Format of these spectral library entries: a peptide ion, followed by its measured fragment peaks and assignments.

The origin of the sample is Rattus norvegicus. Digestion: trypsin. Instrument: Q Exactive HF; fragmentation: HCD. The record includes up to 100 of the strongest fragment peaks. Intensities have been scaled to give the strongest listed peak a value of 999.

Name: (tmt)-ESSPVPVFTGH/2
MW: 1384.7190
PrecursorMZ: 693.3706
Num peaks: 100
101.0717 38
102.0556 45 immonium E
110.0717 521 immonium H
119.0494 38
120.0811 92 immonium F
133.0431 30
136.0759 999
152.0707 73
156.0770 397 y1
158.0926 40
159.0920 49
167.0929 30
169.1337 38
175.1192 153
185.0925 34
195.0893 42 y2-18
197.1289 54
213.0988 227 y2
230.1706 404 tag ion
248.1812 332
251.1031 49
279.0988 31
314.1464 139 y3
315.2603 36
329.2380 35
342.1312 32
343.2546 81
359.2146 33 b1
369.1769 142
370.2284 145
372.1542 41
376.2759 228
384.2268 93
390.7350 30
413.7313 48
419.7423 58
442.3246 36
443.1953 41
446.2438 35 b2
461.2134 97 y4
470.7618 29
471.3145 283
471.7607 36
489.2820 56
490.3204 59
523.7649 48
533.2783 85 b3
562.7997 72
590.2804 223
592.2730 35
619.3646 30
630.3994 57
643.3909 242
645.3790 119
653.4586 60
657.3372 101 y6
660.8658 37
661.3794 32
662.4049 28
671.3724 49
671.7019 53
677.3950 29
681.4570 87
684.3708 50
690.4059 51
701.4043 89 a5
704.8583 46
729.4003 356 b5
741.4172 50
744.3565 96
745.3591 99
746.3745 32
786.2986 69
801.9016 32
805.4228 39
833.4233 29
837.4208 42
843.4184 48
869.3466 33
897.5318 44 a7
899.5543 36
908.4955 37
925.5241 109 b7
956.4861 55
958.4513 209
959.4546 448
1029.3694 60
1031.5283 61
1037.5460 33
1045.5736 33
1072.5862 56 b8
1121.5167 40
1122.5229 183
1173.6459 31 b9
1221.5944 37
1227.6711 49
1228.6495 73
1229.6581 87
1230.6614 135 b10
1336.4983 35
Probability correct: 0.99